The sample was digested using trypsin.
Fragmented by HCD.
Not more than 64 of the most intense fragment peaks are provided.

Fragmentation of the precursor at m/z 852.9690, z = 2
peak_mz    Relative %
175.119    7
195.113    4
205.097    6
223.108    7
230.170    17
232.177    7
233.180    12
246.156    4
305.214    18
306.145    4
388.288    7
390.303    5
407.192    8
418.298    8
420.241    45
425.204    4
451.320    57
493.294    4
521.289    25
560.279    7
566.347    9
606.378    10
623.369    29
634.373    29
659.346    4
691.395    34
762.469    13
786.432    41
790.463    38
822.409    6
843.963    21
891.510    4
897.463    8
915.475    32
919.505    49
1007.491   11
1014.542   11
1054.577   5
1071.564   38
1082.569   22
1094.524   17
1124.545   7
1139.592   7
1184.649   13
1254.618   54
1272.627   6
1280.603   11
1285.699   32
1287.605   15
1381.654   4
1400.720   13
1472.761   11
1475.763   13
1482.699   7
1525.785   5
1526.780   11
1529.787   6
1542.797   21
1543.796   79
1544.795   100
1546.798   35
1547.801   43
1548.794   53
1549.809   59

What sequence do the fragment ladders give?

The precursor at m/z 852.9690 with charge 2+ has a neutral mass of 1703.923 Da.

Reading from the C-terminal end, the y series starts at water plus a proton (19.018):
y1 451.320: +432.302 = K(+304.21)
y2 566.347: +115.027 = D
y3 623.369: +57.022 = G
y4 786.432: +163.063 = Y
y5 915.475: +129.043 = E
y6 1014.542: +99.067 = V
y7 1071.564: +57.022 = G
y8 1184.649: +113.085 = L/I
y9 1285.699: +101.050 = T
Going from the last y ion to the whole peptide (MH+): 419.23 = D with the terminal +304.21

The b ions, taken from the N-terminus, build up from a proton (1.007):
b1 420.241: +419.234 = D with the terminal +304.21
b2 521.289: +101.048 = T
b3 634.373: +113.084 = L/I
b4 691.395: +57.022 = G
b5 790.463: +99.068 = V
b6 919.505: +129.042 = E
b7 1082.569: +163.064 = Y
b8 1139.592: +57.023 = G
b9 1254.618: +115.026 = D
Remaining mass between the last b ion and MH+ - H2O: 432.30 = K(+304.21)

The peptide that matches is [TMTpro]-DTLGVEYGDK[TMTpro], with a calculated mass of 1703.923 Da. These steps cannot tell L from I.

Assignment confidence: high, 99%
Interpreted peaks: {"whole tag": 305.214, "b1": 420.241, "y1": 451.320, "a2": 493.294, "b2": 521.289, "y2": 566.347, "a3": 606.378, "y3": 623.369, "b3": 634.373, "b4": 691.395, "a5": 762.469, "y4": 786.432, "b5": 790.463, "prec-H2O^2": 843.963, "a6": 891.510, "y5-H2O": 897.463, "y5": 915.475, "b6": 919.505, "y6": 1014.542, "a7": 1054.577, "y7": 1071.564, "b7": 1082.569, "b8": 1139.592, "y8": 1184.649, "b9": 1254.618, "y9": 1285.699}